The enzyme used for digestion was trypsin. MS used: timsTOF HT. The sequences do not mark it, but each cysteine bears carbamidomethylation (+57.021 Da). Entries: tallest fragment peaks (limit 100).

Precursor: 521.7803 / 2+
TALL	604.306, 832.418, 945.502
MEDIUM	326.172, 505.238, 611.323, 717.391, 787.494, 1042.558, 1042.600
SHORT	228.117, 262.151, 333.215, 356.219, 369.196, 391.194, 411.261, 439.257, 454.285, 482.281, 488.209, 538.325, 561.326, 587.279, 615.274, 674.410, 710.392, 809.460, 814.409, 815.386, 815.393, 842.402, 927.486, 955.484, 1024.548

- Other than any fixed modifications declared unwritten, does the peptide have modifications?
  None.

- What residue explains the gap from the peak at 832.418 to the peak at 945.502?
  That is a gap of 113.084, so it matches leucine or isoleucine (L/I) (residue mass 113.084).

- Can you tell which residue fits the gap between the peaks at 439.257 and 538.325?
  A difference of 99.068 is observed; it matches valine (V), residue mass 99.068.

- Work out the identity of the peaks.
  y(2) (262.151), b(3) (326.172), y(3) (391.194), a(4) (411.261), b(4) (439.257), y(4)-NH3 (488.209), y(4) (505.238), b(5) (538.325), y(5)-NH3 (587.279), y(5) (604.306), y(6) (717.391), y(7)-H2O (814.409), y(7)-NH3 (815.386), y(7) (832.418), y(8)-H2O (927.486), y(8) (945.502), precursor (1042.558)

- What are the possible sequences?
  PLDIVNESR
Probability correct: 99%

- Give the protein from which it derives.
  Right-handed parallel beta-helix repeat-containing protein (D1631_18035, A0A3M7TK77), residues 451 to 459 (shared; other genes: 1).

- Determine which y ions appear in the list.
  y2, y3, y4, y5, y6, y7 and y8.

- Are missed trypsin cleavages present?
  None.

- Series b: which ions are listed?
  b3, b4 and b5.